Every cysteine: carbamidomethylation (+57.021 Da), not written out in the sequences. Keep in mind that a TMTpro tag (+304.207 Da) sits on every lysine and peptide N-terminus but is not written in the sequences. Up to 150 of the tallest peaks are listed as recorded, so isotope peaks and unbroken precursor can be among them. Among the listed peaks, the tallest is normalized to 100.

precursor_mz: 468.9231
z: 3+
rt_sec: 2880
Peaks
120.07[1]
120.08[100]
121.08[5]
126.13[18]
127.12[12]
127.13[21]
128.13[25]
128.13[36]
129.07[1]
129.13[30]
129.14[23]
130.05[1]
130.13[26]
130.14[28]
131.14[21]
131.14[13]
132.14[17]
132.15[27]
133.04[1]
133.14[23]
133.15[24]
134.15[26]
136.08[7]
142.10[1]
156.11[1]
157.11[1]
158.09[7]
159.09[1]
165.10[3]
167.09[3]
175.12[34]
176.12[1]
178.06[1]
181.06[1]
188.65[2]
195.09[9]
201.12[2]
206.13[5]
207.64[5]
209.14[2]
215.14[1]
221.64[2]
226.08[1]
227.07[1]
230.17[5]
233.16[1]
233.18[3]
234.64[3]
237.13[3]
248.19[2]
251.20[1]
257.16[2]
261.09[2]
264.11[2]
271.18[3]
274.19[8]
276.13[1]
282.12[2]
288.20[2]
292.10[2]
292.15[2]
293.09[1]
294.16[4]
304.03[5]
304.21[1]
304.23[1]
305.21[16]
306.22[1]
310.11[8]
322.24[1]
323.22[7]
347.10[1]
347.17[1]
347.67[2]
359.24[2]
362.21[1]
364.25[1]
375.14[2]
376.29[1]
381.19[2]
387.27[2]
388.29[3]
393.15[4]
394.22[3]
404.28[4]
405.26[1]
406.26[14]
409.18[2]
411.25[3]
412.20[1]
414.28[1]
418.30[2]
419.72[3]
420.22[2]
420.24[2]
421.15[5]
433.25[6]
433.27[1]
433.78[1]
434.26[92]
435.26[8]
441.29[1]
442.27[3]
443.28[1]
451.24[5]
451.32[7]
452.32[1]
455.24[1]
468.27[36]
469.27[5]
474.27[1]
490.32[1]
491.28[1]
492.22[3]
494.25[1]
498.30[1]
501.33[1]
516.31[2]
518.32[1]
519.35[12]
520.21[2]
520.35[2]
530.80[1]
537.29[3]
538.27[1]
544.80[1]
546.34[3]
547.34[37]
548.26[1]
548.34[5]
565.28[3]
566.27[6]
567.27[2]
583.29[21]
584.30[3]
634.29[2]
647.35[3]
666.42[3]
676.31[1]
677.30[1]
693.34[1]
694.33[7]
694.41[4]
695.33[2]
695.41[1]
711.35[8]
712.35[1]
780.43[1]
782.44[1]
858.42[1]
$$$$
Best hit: EIFQN[Deamidated]GHVR
Reliability: almost certain, 99%
Chemical formula: C56[13C]7H98N16[15N]2O18
Share of listed intensity explained: 79%
Cleavages seen: 8 of 8
Protein match: Tryptophan 2,3-dioxygenase (Tdo2, P21643)
Protein positions: 95-103
Species: Rattus norvegicus
Observed mass: 1403.747 Da
Order not shown by the fragments: none
Fragment ions: 120.08 = imm. F, 121.08 = imm. F+i, 126.13 = reporter, 127.12 = reporter, 127.13 = reporter, 128.13 = reporter, 128.13 = reporter, 129.13 = reporter, 129.14 = reporter, 130.13 = reporter, 130.14 = reporter, 131.14 = reporter, 131.14 = reporter, 132.14 = reporter, 132.15 = reporter, 133.14 = reporter, 133.15 = reporter, 134.15 = reporter, 157.11 = y1-H2O, 158.09 = y1-NH3, 167.09 = int. GH-CO, 175.12 = y1, 176.12 = y1+i, 195.09 = int. GH, 206.13 = y3(2+), 209.14 = int. HV-CO, 234.64 = y4(2+), 237.13 = int. HV, 257.16 = y2-NH3, 274.19 = y2, 276.13 = int. FQ, 292.15 = y5(2+), 294.16 = int. GHV, 305.21 = intact tag, 306.22 = intact tag+i, 310.11 = int. N[Deamidated]GH, 347.67 = y6-NH3(2+), 394.22 = y3-NH3, 406.26 = a1, 409.18 = int. N[Deamidated]GHV, 411.25 = y3, 434.26 = b1, 435.26 = b1+i, 451.24 = y4-NH3, 519.35 = a2, 520.35 = a2+i, 547.34 = b2, 548.34 = b2+i, 566.27 = y5-NH3, 567.27 = y5-NH3+i, 583.29 = y5, 584.30 = y5+i, 666.42 = a3, 694.33 = y6-NH3, 694.41 = b3, 695.33 = y6-NH3+i, 695.41 = b3+i, 711.35 = y6, 712.35 = y6+i, 858.42 = y7

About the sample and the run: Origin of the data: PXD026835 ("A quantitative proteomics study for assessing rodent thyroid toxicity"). The sample under study is from Rattus norvegicus. Sample details: strain: Wistar (RjHan:WI), male; material: liver; fraction: 2. The proteins had been digested by trypsin. The peptide ions were fragmented by HCD; the mass spectrometer was Q Exactive HF.